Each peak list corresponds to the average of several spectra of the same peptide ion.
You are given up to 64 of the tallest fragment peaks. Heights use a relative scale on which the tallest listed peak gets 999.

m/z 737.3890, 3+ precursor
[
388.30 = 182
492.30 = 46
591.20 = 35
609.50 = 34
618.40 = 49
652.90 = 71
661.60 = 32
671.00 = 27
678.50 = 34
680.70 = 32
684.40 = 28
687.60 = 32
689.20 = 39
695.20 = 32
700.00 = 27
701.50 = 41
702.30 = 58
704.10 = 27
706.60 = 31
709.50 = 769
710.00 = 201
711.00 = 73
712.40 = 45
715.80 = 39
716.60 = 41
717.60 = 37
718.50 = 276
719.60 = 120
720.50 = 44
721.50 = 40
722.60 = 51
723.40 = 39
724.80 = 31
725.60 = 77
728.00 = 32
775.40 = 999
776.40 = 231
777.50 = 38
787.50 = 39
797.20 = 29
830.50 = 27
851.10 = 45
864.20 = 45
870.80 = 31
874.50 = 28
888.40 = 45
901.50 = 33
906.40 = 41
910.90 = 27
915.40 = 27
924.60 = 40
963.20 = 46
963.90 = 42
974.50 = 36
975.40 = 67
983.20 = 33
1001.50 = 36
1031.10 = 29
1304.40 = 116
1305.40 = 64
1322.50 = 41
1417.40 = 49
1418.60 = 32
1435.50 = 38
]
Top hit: DGILAFIGDVSFSIPSVMVSR
ID confidence: high, 99%
Monoisotopic mass: 2209.1453 Da; Intensity explained: 56%; Species: Rattus norvegicus
Annotated peaks: y7++ (388.30), y5 (591.20), b12++ (618.40), b14-H2O++ (709.50), b14++ (718.50), y7 (775.40), y7 iso1 (776.40), b8 (787.50), y8 (888.40), y17++ (906.40), y18++ (963.20), y9 (975.40), b10 (1001.50), b13 (1322.50)

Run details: Organism of origin: Rattus norvegicus. The fragments were produced by CID. Low-resolution MS/MS; allow 0.5 m/z on fragment masses.